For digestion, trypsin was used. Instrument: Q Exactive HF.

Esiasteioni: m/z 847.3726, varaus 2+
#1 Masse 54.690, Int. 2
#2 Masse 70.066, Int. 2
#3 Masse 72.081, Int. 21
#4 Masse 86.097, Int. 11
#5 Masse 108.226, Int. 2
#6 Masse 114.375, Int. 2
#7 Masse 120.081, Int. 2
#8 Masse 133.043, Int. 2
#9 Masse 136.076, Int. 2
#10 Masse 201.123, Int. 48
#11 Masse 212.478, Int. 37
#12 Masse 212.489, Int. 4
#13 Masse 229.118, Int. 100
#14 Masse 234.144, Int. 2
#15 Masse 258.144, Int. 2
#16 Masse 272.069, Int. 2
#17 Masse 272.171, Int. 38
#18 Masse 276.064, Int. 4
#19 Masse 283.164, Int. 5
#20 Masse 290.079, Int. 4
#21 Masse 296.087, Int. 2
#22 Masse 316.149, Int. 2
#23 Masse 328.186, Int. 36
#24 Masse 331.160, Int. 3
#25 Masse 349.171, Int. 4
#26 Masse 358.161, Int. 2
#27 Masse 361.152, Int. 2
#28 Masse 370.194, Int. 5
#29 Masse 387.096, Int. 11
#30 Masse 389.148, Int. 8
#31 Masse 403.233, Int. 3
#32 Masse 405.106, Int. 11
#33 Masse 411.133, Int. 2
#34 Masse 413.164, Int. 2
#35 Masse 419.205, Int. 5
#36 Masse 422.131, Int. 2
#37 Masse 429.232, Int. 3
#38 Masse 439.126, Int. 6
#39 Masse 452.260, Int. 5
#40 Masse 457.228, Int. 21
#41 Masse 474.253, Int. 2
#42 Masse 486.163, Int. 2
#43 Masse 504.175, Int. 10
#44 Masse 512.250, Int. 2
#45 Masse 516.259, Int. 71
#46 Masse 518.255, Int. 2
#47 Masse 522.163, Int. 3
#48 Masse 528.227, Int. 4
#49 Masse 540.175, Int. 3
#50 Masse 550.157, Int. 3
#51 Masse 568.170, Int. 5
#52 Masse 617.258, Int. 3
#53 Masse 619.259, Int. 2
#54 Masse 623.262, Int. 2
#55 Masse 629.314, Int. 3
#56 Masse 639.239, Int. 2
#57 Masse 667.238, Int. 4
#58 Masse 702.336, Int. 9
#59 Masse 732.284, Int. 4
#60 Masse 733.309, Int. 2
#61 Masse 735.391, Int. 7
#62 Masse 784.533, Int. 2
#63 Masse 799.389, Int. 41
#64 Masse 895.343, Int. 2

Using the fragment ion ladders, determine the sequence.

Converting the precursor at m/z 847.3726 (2+) to neutral mass gives 1692.731 Da.

From the C-terminus, the y series, with water plus one proton (19.018) as its origin:
y2 272.171: +253.153 = a gap that could be P + R
y3 419.205: +147.034 = M(+15.99)
y4 516.259: +97.054 = P
y5 702.336: +186.077 = W
y6 799.389: +97.053 = P
Between the last y ion and the whole peptide (MH+): 894.35 = a gap of unknown composition

In the b series, reading runs from the N-terminus and begins at a proton (1.007):
b2 229.118: +228.111 = a gap that could be D + L/I, or E + V, or M + P
b3 328.186: +99.068 = V
b4 457.228: +129.042 = E
b5 617.258: +160.030 = C(+57.02)
b6 732.284: +115.026 = D
b7 895.343: +163.059 = Y

The steps fix [228.111]VEC(+57.02)DYPWPM(+15.99)[253.153], where a mass stands for residues that they leave open.

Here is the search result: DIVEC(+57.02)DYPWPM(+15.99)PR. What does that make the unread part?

228.111: DI, 228.111 by calculation
253.153: PR, 253.154 by calculation
Its calculated mass is 1692.728 Da, and the precursor gives 1692.731.

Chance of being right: 99%
Labelled peaks: 70.066 immonium P | 72.081 immonium V | 86.097 immonium L/I | 133.043 immonium C(cam) | 136.076 immonium Y | 201.123 a2 | 229.118 b2 | 272.069 EC(+57.02)-H2O internal | 272.171 y2 | 276.064 C(+57.02)D internal | 290.079 EC(+57.02) internal | 328.186 b3 | 387.096 EC(+57.02)D-H2O internal | 389.148 VEC(+57.02) internal | 405.106 EC(+57.02)D internal | 419.205 y3 | 429.232 a4 | 439.126 C(+57.02)DY internal | 452.260 y4-CH4SO | 457.228 b4 | 504.175 VEC(+57.02)D internal | 516.259 y4 | 528.227 PWPM(+15.99) internal | 568.170 EC(+57.02)DY internal | 617.258 b5 | 619.259 y9(2+) | 702.336 y5 | 732.284 b6 | 733.309 y11(2+) | 735.391 y6-CH4SO | 799.389 y6 | 895.343 b7